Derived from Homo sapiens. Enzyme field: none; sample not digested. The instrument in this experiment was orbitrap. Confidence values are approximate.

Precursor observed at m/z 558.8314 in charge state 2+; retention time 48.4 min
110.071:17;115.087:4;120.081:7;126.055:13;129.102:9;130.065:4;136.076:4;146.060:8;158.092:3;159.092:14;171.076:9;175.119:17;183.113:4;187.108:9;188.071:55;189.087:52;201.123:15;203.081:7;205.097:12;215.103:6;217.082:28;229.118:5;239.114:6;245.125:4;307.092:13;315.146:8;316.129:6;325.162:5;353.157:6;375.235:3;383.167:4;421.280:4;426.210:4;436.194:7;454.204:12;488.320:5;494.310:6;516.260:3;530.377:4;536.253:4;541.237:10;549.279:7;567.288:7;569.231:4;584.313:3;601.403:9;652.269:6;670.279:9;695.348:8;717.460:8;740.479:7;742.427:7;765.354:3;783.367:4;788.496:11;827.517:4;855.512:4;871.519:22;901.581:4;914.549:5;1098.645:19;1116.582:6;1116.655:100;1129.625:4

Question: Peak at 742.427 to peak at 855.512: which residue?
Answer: With a residue mass of 113.084, leucine or isoleucine (L/I) matches the gap of 113.085.

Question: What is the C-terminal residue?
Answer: Arginine, R.

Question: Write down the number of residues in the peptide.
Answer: Length: 9 residues.

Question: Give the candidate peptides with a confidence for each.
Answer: EVMRILISR (prob. 99%)

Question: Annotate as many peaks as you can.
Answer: 1116.655 -> parent, 871.519 -> y7-NH3, 175.119 -> y1, 201.123 -> a2, 601.403 -> y5, 740.479 -> y6-NH3, 742.427 -> b6, 494.310 -> y8^2, 488.320 -> y4, 229.118 -> b2, 855.512 -> b7, 827.517 -> a7, 245.125 -> y2-NH3, 516.260 -> b4, 158.092 -> y1-NH3, 375.235 -> y3

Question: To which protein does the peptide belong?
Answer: Isobutyryl-CoA dehydrogenase, mitochondrial (ACAD8, Q9UKU7), residues 402 to 410.

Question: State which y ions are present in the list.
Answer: y1, y3, y4, y5 and y8.

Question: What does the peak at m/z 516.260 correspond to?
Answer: m/z 516.260, ion b4, the first 4 residues (EVMR), charge 1+.

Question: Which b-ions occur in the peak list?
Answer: b2, b4, b6 and b7.